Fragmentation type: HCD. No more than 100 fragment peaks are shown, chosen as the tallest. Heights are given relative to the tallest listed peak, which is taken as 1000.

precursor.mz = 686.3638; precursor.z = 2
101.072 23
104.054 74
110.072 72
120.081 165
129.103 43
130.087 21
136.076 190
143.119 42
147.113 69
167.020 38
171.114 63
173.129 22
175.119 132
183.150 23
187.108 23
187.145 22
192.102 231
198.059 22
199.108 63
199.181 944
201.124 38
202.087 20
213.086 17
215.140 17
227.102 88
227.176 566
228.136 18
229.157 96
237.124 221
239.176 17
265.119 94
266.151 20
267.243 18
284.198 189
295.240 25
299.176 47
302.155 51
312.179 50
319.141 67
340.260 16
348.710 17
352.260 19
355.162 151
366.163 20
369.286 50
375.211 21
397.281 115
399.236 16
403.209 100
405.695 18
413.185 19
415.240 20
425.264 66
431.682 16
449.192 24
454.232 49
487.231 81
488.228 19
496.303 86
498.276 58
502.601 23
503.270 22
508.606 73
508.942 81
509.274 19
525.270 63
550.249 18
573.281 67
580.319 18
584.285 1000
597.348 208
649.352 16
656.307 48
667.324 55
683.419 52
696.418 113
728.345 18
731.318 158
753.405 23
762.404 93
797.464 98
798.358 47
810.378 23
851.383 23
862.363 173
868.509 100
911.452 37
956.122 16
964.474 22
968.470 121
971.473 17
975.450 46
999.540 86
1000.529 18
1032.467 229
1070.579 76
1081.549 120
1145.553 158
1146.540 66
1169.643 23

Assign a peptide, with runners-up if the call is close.
#1 LILGLMM[+15.9949]PPAHY	high, 98%

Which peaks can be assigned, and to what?
ion	m/z
imm. M	104.054
imm. H	110.072
imm. Y	136.076
internal LG-CO	143.119
internal LG	171.114
a_2	199.181
b_2	227.176
internal PPA	266.151
internal ILG	284.198
internal GLM	302.155
y_2	319.141
b_3	340.260
y_6++	366.163
a_4	369.286
b_4	397.281
internal PPAH	403.209
internal M[+15.9949]PPA	413.185
internal LGLM	415.240
y_7++	431.682
internal GLMM[+15.9949]	449.192
y_4	487.231
y_8++	488.228
y_10++	573.281
y_5	584.285
y_6-CH4SO	667.324
y_6	731.318
y_7-CH4SO	798.358
y_7	862.363
y_8-CH4SO	911.452
y_9-CH4SO	968.470
y_8	975.450
y_9	1032.467
y_10-CH4SO	1081.549
y_10	1145.553